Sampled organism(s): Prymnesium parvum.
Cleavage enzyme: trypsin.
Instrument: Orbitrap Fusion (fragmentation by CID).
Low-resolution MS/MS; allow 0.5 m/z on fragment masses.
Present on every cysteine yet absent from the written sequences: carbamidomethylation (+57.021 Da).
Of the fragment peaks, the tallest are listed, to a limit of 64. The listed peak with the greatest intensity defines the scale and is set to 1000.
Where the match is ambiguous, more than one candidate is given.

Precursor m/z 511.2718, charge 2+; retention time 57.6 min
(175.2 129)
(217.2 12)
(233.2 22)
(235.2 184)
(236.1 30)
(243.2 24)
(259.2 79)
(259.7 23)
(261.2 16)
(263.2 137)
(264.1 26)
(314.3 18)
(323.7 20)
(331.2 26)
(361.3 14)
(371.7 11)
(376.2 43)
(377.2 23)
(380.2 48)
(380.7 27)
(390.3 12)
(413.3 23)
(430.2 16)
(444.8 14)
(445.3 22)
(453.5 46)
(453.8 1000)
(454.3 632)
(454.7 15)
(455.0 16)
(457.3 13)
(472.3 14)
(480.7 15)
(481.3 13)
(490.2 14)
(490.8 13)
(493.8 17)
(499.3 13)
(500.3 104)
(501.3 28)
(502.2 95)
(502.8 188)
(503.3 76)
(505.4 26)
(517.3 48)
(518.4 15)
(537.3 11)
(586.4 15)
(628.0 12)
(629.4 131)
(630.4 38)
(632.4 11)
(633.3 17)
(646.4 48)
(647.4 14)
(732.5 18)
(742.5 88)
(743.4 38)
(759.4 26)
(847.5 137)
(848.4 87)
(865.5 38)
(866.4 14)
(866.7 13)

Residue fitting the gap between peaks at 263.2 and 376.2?
The two peaks differ by 113.0; this matches leucine or isoleucine (L/I), residue mass 113.1.

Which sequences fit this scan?
DFLESVRR (prob. 99%)

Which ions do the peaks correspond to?
mz,ion
175.2,y1
331.2,y2
517.3,y4
259.2,y4++
646.4,y5
759.4,y6
380.2,y6++
453.8,y7++
263.2,b2
376.2,b3
505.4,b4
847.5,b7
413.3,y3-NH3
500.3,y4-NH3
629.4,y5-NH3
742.5,y6-NH3
235.2,a2
502.2,p-H2O++
501.3,y4-NH3 13C
518.4,y4 13C
630.4,y5-NH3 13C
647.4,y5 13C
743.4,y6-NH3 13C
848.4,b7 13C

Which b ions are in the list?
b2, b3, b4 and b7.

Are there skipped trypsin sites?
Cleavage did not occur after R7; the total is 1.

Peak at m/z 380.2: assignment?
The ion at m/z 380.2 is y6++, corresponding to the last 6 residues (LESVRR), charge 2+.

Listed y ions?
y1, y2, y4, y5, y6 and y7.